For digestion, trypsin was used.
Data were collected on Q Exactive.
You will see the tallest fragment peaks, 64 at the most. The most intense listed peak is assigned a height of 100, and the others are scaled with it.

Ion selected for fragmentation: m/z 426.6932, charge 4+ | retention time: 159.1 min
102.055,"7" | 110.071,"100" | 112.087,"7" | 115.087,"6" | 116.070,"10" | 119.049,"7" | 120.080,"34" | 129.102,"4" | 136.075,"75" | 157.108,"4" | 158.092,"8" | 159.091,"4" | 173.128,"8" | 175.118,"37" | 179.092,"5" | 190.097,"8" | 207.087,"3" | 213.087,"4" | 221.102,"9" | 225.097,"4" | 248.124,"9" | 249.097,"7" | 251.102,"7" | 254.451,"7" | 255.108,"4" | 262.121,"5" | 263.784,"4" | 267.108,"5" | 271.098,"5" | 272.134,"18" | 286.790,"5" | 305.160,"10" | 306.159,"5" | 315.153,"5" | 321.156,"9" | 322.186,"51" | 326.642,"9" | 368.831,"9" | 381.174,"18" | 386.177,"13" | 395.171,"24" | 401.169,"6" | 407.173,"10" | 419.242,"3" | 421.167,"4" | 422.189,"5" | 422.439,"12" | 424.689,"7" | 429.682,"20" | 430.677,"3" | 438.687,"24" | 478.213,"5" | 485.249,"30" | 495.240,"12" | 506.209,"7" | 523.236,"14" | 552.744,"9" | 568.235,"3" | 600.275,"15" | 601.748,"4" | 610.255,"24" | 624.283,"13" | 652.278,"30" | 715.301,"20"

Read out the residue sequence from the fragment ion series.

Since the precursor at m/z 426.6932 has charge 4+, its neutral mass is 1702.744 Da.

With water plus a proton (19.018) as the starting point, the y ladder from the C-terminus reads:
y1 175.118: +156.100 = R
y2 322.186: +147.068 = F
y3 485.249: +163.063 = Y
y4 600.275: +115.026 = D
y5 715.301: +115.026 = D
Delta (MH+ - last y): 988.45 = a gap that this step does not resolve

b ions, from the N-terminus, starting at a proton (1.007):
b2 272.134: +271.127 = maybe D + R; order not shown
b3 386.177: +114.043 = N
b4 523.236: +137.059 = H
b5 652.278: +129.042 = E

Across the two ladders, b 652.278 to the complement of y 715.301: 337.18 = a gap that this step does not resolve

Combined: {271.127}NHE{337.18}DDYFR. These steps give only the mass of each gap.

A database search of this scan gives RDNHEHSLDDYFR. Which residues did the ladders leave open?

Gap 271.127 -> RD (271.128)
Gap 337.18 -> HSL (337.175)
Whole peptide: calculated 1702.745 Da, measured 1702.744.

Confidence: 99%
Ion assignments:
y1: 175.12
y2: 322.19
y3: 485.25
y4: 600.28
y5: 715.30
y11^3+: 478.21
b2: 272.13
b3: 386.18
b4: 523.24
b4^2+: 262.12
b5: 652.28
b5^2+: 326.64
b6^2+: 395.17
b6^3+: 263.78
b7^2+: 438.69
b9^2+: 552.74
b9^3+: 368.83
b10^2+: 610.26
b10^3+: 407.17
y1-H2O: 157.11
y1-NH3: 158.09
y2-NH3: 305.16
b2-NH3: 255.11
b4-NH3: 506.21
b7-H2O^2+: 429.68
b10-NH3^2+: 601.75
a4: 495.24
a5: 624.28
p-H2O^4+: 422.19
p-NH3^4+: 422.44
HS-H2O internal: 207.09
HS internal: 225.10
HE-H2O internal: 249.10
HE internal: 267.11
immonium E: 102.06
immonium H: 110.07
immonium R-NH3: 112.09
immonium F: 120.08
immonium Y: 136.08